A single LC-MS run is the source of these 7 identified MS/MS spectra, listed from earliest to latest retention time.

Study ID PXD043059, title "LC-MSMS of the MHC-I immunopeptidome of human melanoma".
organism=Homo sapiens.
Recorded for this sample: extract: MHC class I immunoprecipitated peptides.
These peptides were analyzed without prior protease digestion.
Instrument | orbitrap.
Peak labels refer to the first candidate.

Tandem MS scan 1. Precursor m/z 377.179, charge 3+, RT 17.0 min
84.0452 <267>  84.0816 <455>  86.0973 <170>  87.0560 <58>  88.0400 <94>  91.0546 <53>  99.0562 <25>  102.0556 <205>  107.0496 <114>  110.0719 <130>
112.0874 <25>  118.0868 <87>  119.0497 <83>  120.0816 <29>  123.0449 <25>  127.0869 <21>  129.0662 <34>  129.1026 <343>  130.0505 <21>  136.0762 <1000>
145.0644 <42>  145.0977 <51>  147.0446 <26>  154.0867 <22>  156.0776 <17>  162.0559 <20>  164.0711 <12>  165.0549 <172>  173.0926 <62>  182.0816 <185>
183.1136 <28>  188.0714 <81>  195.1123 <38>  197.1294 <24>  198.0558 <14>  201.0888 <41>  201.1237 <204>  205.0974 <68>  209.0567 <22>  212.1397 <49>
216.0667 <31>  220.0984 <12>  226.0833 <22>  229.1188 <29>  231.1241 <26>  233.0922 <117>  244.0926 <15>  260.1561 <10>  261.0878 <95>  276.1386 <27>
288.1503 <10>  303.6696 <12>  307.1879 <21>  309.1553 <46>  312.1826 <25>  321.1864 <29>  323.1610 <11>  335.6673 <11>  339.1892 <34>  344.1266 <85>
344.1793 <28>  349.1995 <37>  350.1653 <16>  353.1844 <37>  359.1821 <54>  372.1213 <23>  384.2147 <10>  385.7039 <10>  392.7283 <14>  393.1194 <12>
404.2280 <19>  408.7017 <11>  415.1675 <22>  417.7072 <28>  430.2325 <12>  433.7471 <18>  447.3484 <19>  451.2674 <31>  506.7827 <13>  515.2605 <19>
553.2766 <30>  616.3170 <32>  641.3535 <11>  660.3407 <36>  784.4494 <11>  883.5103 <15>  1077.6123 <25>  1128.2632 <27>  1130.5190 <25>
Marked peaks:
182.0816,y1 +Y
276.1386,b2 +KM[Oxidation]
353.1844,b6++
417.7072,b7++ +E
164.0711,y1-H2O
212.1397,b2-CH4SO
515.2605,b4-H2O
616.3170,b5-H2O
309.1553,b5-NH3++
344.1793,b6-H2O++
408.7017,b7-H2O++
430.2325,KETA internal
84.0452,Imm-E-H2O
84.0816,Imm-K-NH3
87.0560,Imm-N
102.0556,Imm-E
136.0762,Imm-Y
Peptide matches:
1. KM[Oxidation]KETAENY	99%
Molecular formula: C47H76N12O18S; Calculated mass: 1128.5121 Da; From protein: Stress-70 protein, mitochondrial (HSPA9, P38646); Protein positions: 173-181; Organism: Homo sapiens; Stretches of unproven order: K1-M2, K3-A6

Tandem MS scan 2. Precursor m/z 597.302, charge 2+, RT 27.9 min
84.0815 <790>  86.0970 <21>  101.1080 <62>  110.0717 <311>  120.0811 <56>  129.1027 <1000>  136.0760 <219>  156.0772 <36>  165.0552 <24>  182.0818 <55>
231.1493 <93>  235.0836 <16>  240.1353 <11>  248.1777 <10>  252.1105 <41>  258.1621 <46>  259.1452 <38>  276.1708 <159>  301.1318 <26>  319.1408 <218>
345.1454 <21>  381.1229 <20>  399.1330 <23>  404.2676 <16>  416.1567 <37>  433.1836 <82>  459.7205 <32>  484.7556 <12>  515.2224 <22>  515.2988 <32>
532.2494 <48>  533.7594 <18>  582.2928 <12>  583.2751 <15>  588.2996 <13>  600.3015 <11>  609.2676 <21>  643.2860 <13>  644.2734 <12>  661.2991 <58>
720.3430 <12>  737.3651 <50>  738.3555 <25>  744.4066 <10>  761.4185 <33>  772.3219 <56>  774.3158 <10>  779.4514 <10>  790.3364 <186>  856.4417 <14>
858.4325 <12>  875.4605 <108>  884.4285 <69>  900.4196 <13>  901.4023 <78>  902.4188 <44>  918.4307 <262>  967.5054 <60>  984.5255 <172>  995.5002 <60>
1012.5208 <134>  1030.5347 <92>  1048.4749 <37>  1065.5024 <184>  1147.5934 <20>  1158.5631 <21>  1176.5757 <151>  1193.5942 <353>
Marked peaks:
182.0818,y1 +Y
319.1408,y2 +H
433.1836,y3 +N
532.2494,y4 +V
661.2991,y5 +E
790.3364,y6 +E
918.4307,y7 +K
459.7205,y7++
1065.5024,y8 +F
276.1708,b2 +KF
404.2676,b3 +K
761.4185,b6 +EEV
875.4605,b7 +N
1012.5208,b8 +H
301.1318,y2-H2O
416.1567,y3-NH3
515.2224,y4-NH3
643.2860,y5-H2O
644.2734,y5-NH3
772.3219,y6-H2O
900.4196,y7-H2O
901.4023,y7-NH3
1048.4749,y8-NH3
258.1621,b2-H2O
259.1452,b2-NH3
515.2988,b4-H2O
858.4325,b7-NH3
995.5002,b8-NH3
101.1080,a1
248.1777,a2
984.5255,a8
588.2996,parent-H2O++
1193.5942,parent
252.1105,NH internal
84.0815,Imm-K-NH3
110.0717,Imm-H
120.0811,Imm-F
136.0760,Imm-Y
Peptide matches:
1. KFKEEVNHY	99%
Molecular formula: C55H80N14O16; Calculated mass: 1192.5877 Da; From protein: DNA-directed RNA polymerase I subunit RPA1 (POLR1A, O95602); Protein positions: 864-872; Organism: Homo sapiens; Stretches of unproven order: none

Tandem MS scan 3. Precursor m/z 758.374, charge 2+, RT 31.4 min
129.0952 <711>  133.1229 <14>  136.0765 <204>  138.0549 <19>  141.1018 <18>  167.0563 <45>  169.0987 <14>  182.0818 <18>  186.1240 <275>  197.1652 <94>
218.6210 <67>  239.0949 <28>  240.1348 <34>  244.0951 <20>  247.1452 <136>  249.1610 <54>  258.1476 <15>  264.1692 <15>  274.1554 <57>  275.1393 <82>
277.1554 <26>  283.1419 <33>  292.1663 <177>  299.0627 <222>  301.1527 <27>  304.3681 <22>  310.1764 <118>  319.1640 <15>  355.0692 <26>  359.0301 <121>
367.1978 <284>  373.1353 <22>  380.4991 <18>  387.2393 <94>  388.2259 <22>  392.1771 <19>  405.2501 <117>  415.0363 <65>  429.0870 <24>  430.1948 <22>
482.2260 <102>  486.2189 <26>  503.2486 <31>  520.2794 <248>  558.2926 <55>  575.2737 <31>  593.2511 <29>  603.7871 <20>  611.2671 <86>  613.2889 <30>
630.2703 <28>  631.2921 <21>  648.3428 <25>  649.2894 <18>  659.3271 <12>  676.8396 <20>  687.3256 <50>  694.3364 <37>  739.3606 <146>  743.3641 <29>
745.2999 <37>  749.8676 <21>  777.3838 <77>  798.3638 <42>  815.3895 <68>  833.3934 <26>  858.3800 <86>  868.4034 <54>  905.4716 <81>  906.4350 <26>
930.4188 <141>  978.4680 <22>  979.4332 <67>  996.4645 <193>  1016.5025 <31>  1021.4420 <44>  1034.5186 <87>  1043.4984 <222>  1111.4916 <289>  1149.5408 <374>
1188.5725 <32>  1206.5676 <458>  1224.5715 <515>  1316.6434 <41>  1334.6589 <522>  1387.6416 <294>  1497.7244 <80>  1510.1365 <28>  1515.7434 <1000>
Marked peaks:
182.0818,y1 +Y
310.1764,y2 +K
367.1978,y3 +G
482.2260,y4 +D
611.2671,y5 +E
739.3606,y6 +K
868.4034,y7 +E
996.4645,y8 +Q
1111.4916,y9 +D
1224.5715,y10 +L
1387.6416,y11 +Y
292.1663,b2 +KY
405.2501,b3 +L
520.2794,b4 +D
648.3428,b5 +Q
777.3838,b6 +E
905.4716,b7 +K
1034.5186,b8 +E
1149.5408,b9 +D
575.2737,b9++
1206.5676,b10 +G
603.7871,b10++
1334.6589,b11 +K
593.2511,y5-H2O
979.4332,y8-NH3
274.1554,b2-H2O
275.1393,b2-NH3
387.2393,b3-H2O
388.2259,b3-NH3
503.2486,b4-NH3
1016.5025,b8-H2O
1316.6434,b11-H2O
659.3271,b11-NH3++
264.1692,a2
749.8676,parent-NH3++
1515.7434,parent
186.1240,GK internal
240.1348,EK-H2O internal
244.0951,DQ internal
249.1610,YL-CO internal
258.1476,EK internal
277.1554,YL internal
301.1527,DGK internal
373.1353,DQE internal
430.1948,KEDG internal
486.2189,LDQE internal
136.0765,Imm-Y
Peptide matches:
1. KYLDQEKEDGKY	99%
Molecular formula: C67H102N16O24; Calculated mass: 1514.7253 Da; From protein: MIT domain-containing protein 1 (MITD1, Q8WV92); Protein positions: 77-88; Organism: Homo sapiens; Stretches of unproven order: none

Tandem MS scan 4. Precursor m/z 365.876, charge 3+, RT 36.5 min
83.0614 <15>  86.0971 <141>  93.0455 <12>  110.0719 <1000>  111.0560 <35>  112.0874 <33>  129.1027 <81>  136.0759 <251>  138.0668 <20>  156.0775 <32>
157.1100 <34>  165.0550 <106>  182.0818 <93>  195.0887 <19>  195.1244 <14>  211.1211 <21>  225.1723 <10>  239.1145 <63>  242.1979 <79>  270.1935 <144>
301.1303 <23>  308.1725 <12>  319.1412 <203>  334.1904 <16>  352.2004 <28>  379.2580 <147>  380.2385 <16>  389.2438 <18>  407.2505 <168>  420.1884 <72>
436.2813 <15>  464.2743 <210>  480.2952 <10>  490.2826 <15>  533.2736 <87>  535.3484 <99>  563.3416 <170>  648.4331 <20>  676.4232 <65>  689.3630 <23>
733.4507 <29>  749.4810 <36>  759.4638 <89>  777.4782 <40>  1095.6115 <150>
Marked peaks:
182.0818,y1 +Y
319.1412,y2 +H
420.1884,y3 +T
533.2736,y4 +L
689.3630,y6 +GV
270.1935,b2 +RI
407.2505,b3 +H
464.2743,b4 +G
563.3416,b5 +V
676.4232,b6 +L
777.4782,b7 +T
389.2438,b7++
301.1303,y2-H2O
195.1244,b3-H2O++
759.4638,b7-H2O
380.2385,b7-H2O++
242.1979,a2
379.2580,a3
436.2813,a4
535.3484,a5
648.4331,a6
749.4810,a7
1095.6115,parent
195.0887,HG internal
211.1211,TH-CO internal
239.1145,TH internal
308.1725,IHG internal
334.1904,LTH-H2O internal
352.2004,LTH internal
86.0971,Imm-L/I
110.0719,Imm-H
112.0874,Imm-R-NH3
136.0759,Imm-Y
Peptide matches:
1. RIHGVLTHY	99%
Molecular formula: C50H78N16O12; Calculated mass: 1094.5985 Da; From protein: Zinc finger protein 462 (ZNF462, Q96JM2); Protein positions: 1526-1534; Organism: Homo sapiens; Stretches of unproven order: R1-I2

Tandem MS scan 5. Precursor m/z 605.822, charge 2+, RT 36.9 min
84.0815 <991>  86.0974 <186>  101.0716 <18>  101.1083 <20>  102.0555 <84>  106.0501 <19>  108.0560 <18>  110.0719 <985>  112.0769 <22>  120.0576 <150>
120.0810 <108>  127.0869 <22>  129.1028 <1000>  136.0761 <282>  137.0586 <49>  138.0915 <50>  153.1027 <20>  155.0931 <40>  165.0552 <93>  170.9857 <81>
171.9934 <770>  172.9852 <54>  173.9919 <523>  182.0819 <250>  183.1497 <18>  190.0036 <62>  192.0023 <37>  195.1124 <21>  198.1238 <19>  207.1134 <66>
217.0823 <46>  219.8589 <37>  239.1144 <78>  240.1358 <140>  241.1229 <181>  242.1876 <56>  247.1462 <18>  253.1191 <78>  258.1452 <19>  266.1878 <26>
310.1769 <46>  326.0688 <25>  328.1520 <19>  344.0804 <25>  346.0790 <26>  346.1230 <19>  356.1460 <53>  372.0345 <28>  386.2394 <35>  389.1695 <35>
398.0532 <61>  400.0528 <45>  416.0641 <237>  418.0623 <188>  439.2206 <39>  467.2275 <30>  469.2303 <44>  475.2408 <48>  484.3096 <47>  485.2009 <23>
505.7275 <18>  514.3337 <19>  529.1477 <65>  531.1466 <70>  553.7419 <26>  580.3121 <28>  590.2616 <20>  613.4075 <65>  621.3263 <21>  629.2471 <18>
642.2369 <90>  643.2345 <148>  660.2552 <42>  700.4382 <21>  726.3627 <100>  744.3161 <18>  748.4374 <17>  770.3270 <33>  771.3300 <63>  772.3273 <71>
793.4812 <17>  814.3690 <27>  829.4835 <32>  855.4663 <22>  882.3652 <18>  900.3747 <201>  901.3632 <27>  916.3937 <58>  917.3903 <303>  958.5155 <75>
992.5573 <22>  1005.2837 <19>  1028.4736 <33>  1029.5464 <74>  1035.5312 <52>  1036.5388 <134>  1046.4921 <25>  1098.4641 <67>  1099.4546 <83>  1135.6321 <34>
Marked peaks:
182.0819,y1 +Y
253.1191,y2 +A
514.3337,b5
613.4075,b6 +V
700.4382,b7 +S
829.4835,b8 +E
958.5155,b9 +E
1029.5464,b10 +A
198.1238,b2-H2O
101.1083,a1
84.0815,Imm-K-NH3
86.0974,Imm-L/I
102.0555,Imm-E
136.0761,Imm-Y
Peptide matches:
1. KSKGIVSEEAY	90%
Molecular formula: C53H87N13O19; Calculated mass: 1209.6241 Da; From protein: Exosome complex exonuclease RRP44 (DIS3, Q9Y2L1); Protein positions: 841-851; Organism: Homo sapiens; Stretches of unproven order: K1-I5

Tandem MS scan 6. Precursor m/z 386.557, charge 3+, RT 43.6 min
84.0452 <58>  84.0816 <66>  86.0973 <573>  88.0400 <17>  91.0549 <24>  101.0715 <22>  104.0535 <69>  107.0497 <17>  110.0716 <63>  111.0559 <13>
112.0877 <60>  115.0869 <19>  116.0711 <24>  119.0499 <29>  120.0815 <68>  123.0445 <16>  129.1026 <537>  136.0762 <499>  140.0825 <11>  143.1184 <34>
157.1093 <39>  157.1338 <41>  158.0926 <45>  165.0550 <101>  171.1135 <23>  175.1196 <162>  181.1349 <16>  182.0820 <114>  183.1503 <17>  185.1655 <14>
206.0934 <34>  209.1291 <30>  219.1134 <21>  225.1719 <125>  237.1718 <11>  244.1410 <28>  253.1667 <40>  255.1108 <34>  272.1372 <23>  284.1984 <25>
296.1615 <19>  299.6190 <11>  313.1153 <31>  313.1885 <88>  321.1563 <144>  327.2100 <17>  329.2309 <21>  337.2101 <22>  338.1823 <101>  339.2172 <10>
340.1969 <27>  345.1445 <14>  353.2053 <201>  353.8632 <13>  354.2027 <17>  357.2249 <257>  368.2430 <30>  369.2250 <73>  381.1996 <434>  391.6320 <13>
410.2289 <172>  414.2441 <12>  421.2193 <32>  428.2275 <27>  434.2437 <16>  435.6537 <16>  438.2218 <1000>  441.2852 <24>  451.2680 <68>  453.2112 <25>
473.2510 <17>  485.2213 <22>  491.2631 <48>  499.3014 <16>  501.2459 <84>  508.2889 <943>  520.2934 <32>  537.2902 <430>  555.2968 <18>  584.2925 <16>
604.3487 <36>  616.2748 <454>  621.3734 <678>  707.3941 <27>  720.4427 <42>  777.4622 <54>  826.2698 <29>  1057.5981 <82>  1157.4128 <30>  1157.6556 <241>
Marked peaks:
175.1196,y1 +R
338.1823,y2 +Y
451.2680,y3 +L
508.2889,y4 +G
621.3734,y5 +L
720.4427,y6 +V
777.4622,y7 +G
244.1410,b2 +RS
381.1996,b3 +H
438.2218,b4 +G
537.2902,b5 +V
707.3941,b7 +LG
354.2027,b7++
157.1093,y1-H2O
158.0926,y1-NH3
321.1563,y2-NH3
434.2437,y3-NH3
491.2631,y4-NH3
604.3487,y5-NH3
353.2053,a3
410.2289,a4
1157.6556,parent
143.1184,LG-CO internal
171.1135,LG internal
284.1984,LGL internal
86.0973,Imm-L/I
110.0716,Imm-H
112.0877,Imm-R-NH3
136.0762,Imm-Y
Peptide matches:
1. RSHGVLGLYR	99%
Molecular formula: C51H84N18O13; Calculated mass: 1156.6465 Da; From protein: Tricarboxylate transport protein, mitochondrial (SLC25A1, P53007); Protein positions: 76-85; Organism: Homo sapiens; Stretches of unproven order: R1-S2

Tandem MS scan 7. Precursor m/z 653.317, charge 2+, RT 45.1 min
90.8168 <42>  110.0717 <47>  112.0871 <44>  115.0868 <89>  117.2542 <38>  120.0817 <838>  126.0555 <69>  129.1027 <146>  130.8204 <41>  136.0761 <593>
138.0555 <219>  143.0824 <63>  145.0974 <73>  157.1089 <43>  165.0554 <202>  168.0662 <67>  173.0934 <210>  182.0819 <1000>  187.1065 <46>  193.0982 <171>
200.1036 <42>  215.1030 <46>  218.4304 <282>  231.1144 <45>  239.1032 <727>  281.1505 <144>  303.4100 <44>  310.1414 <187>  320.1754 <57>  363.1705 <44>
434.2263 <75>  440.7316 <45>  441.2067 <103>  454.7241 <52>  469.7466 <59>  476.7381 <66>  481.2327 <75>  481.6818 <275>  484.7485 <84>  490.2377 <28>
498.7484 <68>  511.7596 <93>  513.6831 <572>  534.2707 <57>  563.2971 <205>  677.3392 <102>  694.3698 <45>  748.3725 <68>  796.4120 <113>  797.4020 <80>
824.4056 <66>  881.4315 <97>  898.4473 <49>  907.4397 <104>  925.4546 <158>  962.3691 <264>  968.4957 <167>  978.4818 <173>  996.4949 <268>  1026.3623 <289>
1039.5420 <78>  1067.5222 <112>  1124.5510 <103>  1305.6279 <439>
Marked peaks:
182.0819,y1 +Y
239.1032,y2 +G
310.1414,y3 +A
320.1754,b2 +RY
563.2971,b4 +KD
677.3392,b5 +N
824.4056,b6 +F
925.4546,b7 +T
996.4949,b8 +A
498.7484,b8++
1067.5222,b9 +A
534.2707,b9++
1124.5510,b10 +G
363.1705,y4-H2O
907.4397,b7-H2O
454.7241,b7-NH3++
978.4818,b8-H2O
490.2377,b8-NH3++
796.4120,a6
968.4957,a8
1039.5420,a9
1305.6279,parent
115.0868,AA-CO internal
143.0824,AA internal
145.0974,TA-CO internal
173.0934,TA internal
200.1036,AAG internal
112.0871,Imm-R-NH3
120.0817,Imm-F
136.0761,Imm-Y
Peptide matches:
1. RYKDNFTAAGY	99%
Molecular formula: C59H84N16O18; Calculated mass: 1304.6149 Da; Stretches of unproven order: R1-Y2, K3-D4